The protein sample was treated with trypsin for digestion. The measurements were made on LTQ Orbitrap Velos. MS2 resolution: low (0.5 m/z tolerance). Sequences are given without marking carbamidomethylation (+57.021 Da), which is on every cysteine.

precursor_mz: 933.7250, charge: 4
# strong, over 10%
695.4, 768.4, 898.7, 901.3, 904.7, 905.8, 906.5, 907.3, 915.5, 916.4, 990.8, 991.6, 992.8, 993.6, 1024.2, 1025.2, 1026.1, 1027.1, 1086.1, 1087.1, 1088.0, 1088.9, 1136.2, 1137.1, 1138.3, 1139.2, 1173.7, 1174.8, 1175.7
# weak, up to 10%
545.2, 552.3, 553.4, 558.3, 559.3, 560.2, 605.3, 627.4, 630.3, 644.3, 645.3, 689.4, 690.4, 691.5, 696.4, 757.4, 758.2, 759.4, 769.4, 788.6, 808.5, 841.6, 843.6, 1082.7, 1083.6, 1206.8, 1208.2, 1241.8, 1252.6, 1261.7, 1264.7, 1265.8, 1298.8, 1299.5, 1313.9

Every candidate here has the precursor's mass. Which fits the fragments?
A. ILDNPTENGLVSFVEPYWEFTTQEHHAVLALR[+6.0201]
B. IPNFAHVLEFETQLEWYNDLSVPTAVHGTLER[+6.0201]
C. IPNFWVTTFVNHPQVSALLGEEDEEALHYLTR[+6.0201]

C (IPNFWVTTFVNHPQVSALLGEEDEEALHYLTR[+6.0201]).

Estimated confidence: 99%
Peak assignments: 558.3 y4; 559.3 y4 iso1; 695.4 y5; 696.4 y5 iso1; 757.4 b6; 808.5 y6; 991.6 y8-NH3; 992.8 y26^3+; 1026.1 y18^2+; 1088.0 y28^3+; 1174.8 y30^3+; 1252.6 y10; 1313.9 y23^2+